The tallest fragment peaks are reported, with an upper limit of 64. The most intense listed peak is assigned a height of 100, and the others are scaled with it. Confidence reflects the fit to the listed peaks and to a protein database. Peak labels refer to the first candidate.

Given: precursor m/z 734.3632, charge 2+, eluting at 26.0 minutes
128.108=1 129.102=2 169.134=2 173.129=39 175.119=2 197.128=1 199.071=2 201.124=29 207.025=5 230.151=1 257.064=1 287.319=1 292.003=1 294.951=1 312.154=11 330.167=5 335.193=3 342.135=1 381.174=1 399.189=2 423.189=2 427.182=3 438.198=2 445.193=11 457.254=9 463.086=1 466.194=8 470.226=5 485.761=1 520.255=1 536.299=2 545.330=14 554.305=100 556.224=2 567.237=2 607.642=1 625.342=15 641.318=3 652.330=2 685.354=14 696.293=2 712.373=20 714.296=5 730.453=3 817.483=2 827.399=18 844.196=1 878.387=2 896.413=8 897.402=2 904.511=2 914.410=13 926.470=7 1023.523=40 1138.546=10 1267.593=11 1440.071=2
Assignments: 169.134 (PV-CO internal), 173.129 (a2), 175.119 (y1), 197.128 (PV internal), 201.124 (b2), 312.154 (b3-H2O), 330.167 (b3), 399.189 (PVDS internal), 427.182 (b4-H2O), 445.193 (b4), 457.254 (y4), 470.226 (PVDSA internal), 554.305 (y5), 625.342 (y6), 641.318 (b6), 712.373 (y7), 827.399 (y8), 914.410 (b9), 926.470 (y9), 1023.523 (y10), 1138.546 (y11), 1267.593 (y12)
Match: TVEDPVDSAPPGQR
Estimated probability: 0.90
Close rivals: none
Modified residues: none | Molecular formula: C61H98N18O24 | Precursor error: +8.0 ppm | Matched intensity: 78% | Measured neutral mass: 1466.712 Da | Stretches of unproven order: T1-V2, P11-Q13

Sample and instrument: Taxonomy: Homo sapiens. Ion dissociation was performed by HCD.